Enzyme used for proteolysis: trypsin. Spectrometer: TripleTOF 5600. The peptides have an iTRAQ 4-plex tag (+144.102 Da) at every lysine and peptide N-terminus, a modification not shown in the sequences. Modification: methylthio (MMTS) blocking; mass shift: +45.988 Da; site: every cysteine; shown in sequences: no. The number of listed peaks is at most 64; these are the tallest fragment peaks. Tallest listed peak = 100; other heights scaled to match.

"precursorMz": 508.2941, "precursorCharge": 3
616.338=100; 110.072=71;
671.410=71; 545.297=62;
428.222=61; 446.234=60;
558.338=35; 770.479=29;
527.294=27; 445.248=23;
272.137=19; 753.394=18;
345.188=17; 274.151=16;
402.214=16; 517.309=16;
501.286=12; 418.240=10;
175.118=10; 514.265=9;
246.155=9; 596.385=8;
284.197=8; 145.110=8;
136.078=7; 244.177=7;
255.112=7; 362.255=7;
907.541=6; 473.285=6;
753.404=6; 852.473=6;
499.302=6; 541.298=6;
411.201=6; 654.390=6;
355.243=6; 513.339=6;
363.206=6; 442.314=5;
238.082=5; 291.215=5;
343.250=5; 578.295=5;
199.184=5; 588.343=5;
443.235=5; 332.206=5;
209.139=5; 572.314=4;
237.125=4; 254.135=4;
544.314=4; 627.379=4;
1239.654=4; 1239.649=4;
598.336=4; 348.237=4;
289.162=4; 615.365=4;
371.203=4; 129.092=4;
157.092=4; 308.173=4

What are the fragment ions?
175.118  y1
289.162  y2
445.248  y4
558.338  y5
671.410  y6
770.479  y7
907.541  y8
274.151  b1
345.188  b2
446.234  b3
545.297  b4
616.338  b5
753.404  b6
852.473  b7
272.137  y2-NH3
371.203  y3-NH3
654.390  y6-NH3
428.222  b3-H2O
527.294  b4-H2O
598.336  b5-H2O
246.155  a1
418.240  a3
517.309  a4
588.343  a5
284.197  int LIG
110.072  imm H
145.110  whole tag

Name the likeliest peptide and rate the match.
EATVAHVLIGVNR
Probability correct: 99%

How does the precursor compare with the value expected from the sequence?
-9.5 ppm, based on a calculated m/z of 508.2989.

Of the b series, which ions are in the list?
b1, b2, b3, b4, b5, b6 and b7.